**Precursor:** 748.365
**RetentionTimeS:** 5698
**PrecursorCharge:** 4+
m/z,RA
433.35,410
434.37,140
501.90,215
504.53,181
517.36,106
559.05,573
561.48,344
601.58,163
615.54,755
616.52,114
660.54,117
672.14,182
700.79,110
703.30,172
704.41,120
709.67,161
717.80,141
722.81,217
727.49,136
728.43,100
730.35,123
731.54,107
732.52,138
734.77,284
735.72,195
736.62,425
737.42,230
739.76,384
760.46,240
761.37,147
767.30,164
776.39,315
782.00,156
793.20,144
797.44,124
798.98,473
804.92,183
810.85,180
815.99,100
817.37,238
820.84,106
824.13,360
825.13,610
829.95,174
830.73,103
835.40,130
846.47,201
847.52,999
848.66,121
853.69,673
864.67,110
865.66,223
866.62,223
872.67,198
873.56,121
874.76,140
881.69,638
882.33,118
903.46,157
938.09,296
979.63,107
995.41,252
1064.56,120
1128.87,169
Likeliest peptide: [TMT6plex]-EIETYHNLLEGGQEDFESSGAGK[TMT6plex] with a sodium ion in place of a proton (+21.982 Da) (unlocalised) [90%]
Source protein: Keratin, type I cytoskeletal 9 (KRT9, P35527) | Protein positions: 450-472 | Taxon: Homo sapiens
Fragment ions:
433.35 → y2
434.37 → y2 isotope
501.90 → b6++
504.53 → y3
559.05 → b7++
561.48 → y4
601.58 → b3
615.54 → b8++
672.14 → b9++
736.62 → b10++
760.46 → y13++
825.13 → y14++
847.52 → b5-H2O
848.66 → b5-H2O isotope
865.66 → b5
881.69 → y15++
938.09 → y16++
979.63 → b15++
995.41 → y17++
1128.87 → b17++

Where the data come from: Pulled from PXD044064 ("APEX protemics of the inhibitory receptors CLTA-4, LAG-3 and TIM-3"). Sample source (organism): Mus musculus. Experimental condition: strain: CL4 TCR transgenic BALB/c; material: CD8+ cytotoxic T cells; medium: IL-2 medium; extract: streptavidin pull-down of APEX2 biotinylated proteins. Digestion of the proteins employed trypsin. Spectra were acquired by CID fragmentation; the instrument was Orbitrap Fusion. The fragment scans are low resolution (about ±0.5 m/z).